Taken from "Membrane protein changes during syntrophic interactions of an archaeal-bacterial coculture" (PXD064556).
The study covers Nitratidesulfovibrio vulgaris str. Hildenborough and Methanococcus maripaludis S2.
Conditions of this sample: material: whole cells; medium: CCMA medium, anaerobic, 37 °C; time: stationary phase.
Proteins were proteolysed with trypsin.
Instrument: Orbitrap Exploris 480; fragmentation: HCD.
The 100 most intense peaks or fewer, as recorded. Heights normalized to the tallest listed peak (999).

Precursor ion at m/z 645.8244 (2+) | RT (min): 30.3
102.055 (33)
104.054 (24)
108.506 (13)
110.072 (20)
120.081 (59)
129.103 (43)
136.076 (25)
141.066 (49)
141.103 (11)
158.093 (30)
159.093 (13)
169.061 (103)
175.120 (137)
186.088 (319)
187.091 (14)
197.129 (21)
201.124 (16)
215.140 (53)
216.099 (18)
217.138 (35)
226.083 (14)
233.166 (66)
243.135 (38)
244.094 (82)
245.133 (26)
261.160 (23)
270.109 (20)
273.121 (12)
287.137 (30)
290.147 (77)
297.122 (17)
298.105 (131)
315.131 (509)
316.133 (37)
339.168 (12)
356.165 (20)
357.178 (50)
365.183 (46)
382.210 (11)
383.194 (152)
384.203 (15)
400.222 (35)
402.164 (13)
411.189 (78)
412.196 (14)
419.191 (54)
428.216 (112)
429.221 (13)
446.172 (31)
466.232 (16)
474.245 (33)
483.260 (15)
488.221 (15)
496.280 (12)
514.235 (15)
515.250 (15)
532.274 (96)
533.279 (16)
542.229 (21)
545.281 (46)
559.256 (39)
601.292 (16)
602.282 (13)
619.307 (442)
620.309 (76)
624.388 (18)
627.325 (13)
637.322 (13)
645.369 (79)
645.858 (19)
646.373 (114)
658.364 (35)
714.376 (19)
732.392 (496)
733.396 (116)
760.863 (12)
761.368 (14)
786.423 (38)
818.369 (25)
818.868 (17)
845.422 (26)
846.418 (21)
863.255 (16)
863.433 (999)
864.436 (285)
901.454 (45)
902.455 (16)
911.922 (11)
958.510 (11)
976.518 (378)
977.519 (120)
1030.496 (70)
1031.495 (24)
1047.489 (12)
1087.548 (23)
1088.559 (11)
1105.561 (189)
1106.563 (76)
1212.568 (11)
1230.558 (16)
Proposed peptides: {"ANEIMLSLEDR": "secure"}
PTMs: none
Elemental formula: C53H91N15O20S
Calculated monoisotopic mass: 1289.6286 Da
Explained intensity: 80%
Protein match: Transcriptional regulator, CarD family (DVU_1572, Q72BR2)
Residues: 66-76
Observed mass: 1289.634 Da
Order not shown by the fragments: A1-N2
What each peak is:
102.055: immonium E
104.054: immonium M
158.093: a2
169.061: b2-17
175.120: y1
186.088: b2
187.091: b2 isotope
201.124: internal-LS
215.140: internal-EI-28
216.099: internal-NE-28
217.138: internal-IM-28
226.083: internal-NE-18
243.135: internal-EI
244.094: internal-NE
245.133: internal-IM
273.121: y2-17
287.137: a3
290.147: y2
297.122: b3-18
298.105: b3-17
315.131: b3
316.133: b3 isotope
339.168: internal-NEI-18
357.178: internal-NEI
400.222: a4
402.164: y3-17
411.189: b4-17
412.196: b4-17 isotope
419.191: y3
428.216: b4
429.221: b4 isotope
488.221: internal-NEIM
515.250: y4-17
532.274: y4
533.279: y4 isotope
542.229: b5-17
559.256: b5
601.292: y5-18
602.282: y5-17
619.307: y5
620.309: y5 isotope
714.376: y6-18
732.392: y6
733.396: y6 isotope
845.422: y7-18
846.418: y7-18 isotope
863.433: y7
864.436: y7 isotope
958.510: y8-18
976.518: y8
977.519: y8 isotope
1087.548: y9-18
1088.559: y9-18 isotope
1105.561: y9
1106.563: y9 isotope